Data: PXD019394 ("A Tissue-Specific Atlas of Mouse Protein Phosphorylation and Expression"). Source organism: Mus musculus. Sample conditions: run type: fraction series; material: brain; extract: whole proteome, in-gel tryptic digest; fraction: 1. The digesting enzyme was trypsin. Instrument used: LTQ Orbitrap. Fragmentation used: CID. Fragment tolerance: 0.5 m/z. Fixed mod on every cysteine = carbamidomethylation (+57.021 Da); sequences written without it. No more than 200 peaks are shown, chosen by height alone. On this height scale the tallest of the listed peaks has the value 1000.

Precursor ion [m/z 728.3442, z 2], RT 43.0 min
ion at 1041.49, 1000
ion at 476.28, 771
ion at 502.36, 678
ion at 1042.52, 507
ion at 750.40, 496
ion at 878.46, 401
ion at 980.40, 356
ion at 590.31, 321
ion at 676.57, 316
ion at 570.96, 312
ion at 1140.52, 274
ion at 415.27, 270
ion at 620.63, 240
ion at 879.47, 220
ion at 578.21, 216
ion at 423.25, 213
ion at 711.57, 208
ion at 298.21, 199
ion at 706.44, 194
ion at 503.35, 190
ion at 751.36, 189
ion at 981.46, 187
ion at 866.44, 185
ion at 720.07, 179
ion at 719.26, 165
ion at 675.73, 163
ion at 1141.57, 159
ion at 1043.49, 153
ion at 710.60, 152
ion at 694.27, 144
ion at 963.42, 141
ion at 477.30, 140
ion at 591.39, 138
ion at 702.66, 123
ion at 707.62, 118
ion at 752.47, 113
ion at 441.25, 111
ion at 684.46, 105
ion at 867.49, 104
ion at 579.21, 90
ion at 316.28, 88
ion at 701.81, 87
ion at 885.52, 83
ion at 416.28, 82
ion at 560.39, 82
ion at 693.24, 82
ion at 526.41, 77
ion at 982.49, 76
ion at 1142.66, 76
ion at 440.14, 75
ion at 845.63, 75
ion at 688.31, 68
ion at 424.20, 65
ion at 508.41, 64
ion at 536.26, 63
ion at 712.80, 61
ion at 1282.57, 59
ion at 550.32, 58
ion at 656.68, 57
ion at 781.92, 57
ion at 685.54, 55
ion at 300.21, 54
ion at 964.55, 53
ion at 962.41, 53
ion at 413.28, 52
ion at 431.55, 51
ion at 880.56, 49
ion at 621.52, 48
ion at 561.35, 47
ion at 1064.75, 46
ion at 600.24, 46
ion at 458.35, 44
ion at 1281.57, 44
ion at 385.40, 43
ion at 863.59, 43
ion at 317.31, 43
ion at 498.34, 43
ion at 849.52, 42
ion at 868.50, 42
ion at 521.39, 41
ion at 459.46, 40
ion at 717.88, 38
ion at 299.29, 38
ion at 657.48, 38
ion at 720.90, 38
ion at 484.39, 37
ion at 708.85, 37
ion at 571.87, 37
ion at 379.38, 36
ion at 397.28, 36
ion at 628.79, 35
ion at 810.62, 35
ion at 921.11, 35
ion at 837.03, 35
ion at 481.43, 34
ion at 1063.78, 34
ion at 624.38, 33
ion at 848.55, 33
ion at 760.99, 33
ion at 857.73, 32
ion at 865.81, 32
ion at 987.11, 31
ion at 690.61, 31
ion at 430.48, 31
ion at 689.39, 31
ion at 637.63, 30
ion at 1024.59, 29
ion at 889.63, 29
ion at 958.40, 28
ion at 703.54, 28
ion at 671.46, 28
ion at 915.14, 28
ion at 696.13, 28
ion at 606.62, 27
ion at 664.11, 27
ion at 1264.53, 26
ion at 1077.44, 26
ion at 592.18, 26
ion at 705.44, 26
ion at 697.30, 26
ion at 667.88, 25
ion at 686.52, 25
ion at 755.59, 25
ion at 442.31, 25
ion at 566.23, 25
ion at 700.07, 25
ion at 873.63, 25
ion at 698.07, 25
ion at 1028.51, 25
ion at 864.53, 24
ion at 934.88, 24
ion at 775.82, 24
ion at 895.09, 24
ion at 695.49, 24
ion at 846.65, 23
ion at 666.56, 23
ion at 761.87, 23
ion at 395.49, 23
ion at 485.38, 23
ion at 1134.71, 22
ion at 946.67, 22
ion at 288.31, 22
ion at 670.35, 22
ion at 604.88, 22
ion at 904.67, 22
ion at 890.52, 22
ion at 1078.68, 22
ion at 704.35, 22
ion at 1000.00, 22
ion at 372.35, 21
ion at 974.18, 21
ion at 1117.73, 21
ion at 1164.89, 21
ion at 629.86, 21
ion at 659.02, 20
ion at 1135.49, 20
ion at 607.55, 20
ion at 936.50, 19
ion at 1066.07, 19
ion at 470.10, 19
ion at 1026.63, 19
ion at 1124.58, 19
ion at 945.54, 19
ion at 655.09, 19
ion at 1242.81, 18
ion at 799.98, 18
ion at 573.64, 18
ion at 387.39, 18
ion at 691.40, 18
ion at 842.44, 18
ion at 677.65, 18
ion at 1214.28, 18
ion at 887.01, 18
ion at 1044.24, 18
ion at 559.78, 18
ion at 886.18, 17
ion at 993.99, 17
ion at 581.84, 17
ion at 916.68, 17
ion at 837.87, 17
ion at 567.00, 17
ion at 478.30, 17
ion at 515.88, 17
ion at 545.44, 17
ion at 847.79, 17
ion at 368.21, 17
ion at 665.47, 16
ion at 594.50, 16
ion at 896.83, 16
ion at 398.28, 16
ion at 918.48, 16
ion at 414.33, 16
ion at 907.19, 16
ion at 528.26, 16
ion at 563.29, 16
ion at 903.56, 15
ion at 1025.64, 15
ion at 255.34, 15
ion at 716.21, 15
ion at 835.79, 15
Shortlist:
1. DTVVYQCNPGFR - very likely
Calculated mass: 1454.6612 Da
Precursor error: +8.6 ppm
Share of listed intensity explained: 51%
Bond coverage: 9 of 11
Measured neutral mass: 1454.674 Da
Matched peaks: 476.28 (y4) | 590.31 (y5) | 750.40 (y6) | 878.46 (y7) | 1041.49 (y8) | 1140.52 (y9) | 570.96 (y9^2) | 620.63 (y10^2) | 316.28 (b3) | 415.27 (b4) | 578.21 (b5) | 706.44 (b6) | 866.44 (b7) | 980.40 (b8) | 1077.44 (b9) | 1281.57 (b11) | 298.21 (b3-H2O) | 397.28 (b4-H2O) | 560.39 (b5-H2O) | 688.31 (b6-H2O) | 962.41 (b8-H2O) | 963.42 (b8-NH3) | 1264.53 (b11-NH3) | 550.32 (a5) | 719.26 (parent-H2O^2) | 416.28 (b4 M+1) | 477.30 (y4 M+1) | 579.21 (b5 M+1) | 591.39 (y5 M+1) | 751.36 (y6 M+1) | 867.49 (b7 M+1) | 879.47 (y7 M+1) | 964.55 (b8-NH3 M+1) | 981.46 (b8 M+1) | 1042.52 (y8 M+1) | 1141.57 (y9 M+1)